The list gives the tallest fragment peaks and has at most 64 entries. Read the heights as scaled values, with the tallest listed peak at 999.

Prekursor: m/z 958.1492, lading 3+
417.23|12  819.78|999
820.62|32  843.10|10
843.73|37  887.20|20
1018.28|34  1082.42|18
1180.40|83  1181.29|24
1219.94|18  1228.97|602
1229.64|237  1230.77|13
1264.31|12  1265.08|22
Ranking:
1) VDMAPPVQPTFILADDTGALDDDKVTK: 0.60
Precursor neutral mass: 2871.426 Da
Peak labels:
ion	m/z
b4	417.23
y23^3	819.78
y22^2	1180.40
y23^2	1228.97

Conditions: The study's record names Bathymodiolus thermophilus and Bathymodiolus azoricus. Conditions of this sample: material: gill tissue. Protease: trypsin. Fragments were measured at unit resolution, so match them within 0.5 m/z.